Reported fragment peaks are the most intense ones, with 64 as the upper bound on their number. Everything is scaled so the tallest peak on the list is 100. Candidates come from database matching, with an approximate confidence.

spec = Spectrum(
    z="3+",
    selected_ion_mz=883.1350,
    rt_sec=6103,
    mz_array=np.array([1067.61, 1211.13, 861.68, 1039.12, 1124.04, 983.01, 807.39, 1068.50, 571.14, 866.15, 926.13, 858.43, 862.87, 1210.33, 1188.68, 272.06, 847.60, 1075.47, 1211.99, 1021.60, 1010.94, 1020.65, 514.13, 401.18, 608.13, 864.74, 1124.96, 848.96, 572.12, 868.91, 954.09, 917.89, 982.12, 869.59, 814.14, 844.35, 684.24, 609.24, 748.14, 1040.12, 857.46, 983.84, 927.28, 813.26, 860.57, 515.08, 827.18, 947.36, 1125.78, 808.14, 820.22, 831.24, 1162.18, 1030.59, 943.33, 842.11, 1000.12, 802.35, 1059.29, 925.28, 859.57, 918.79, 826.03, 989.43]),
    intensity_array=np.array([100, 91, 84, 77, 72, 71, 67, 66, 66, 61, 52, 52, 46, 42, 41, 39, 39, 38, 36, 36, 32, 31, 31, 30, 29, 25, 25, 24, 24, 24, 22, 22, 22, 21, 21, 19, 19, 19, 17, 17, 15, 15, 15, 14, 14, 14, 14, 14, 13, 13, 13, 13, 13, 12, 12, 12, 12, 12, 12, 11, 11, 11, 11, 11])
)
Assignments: 1067.61: b18^2 | 1211.13: y20^2 | 861.68: b14^2 | 1039.12: b17^2 | 1124.04: b19^2 | 571.14: y5 | 1188.68: b20^2 | 272.06: y2 | 1020.65: y17^2 | 514.13: y4 | 401.18: y3 | 608.13: b5 | 572.12: y5 13C | 917.89: b15^2 | 684.24: y6 | 813.26: y7 | 515.08: y4 13C | 1162.18: y19^2
Plausible peptides: {"[Carbamidomethyl]-GLPPWPQLNQLEQYLEIGLEPR": "75%"}

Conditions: Digest: trypsin. Fragmentation by CID. Fragment tolerance: 0.5 m/z.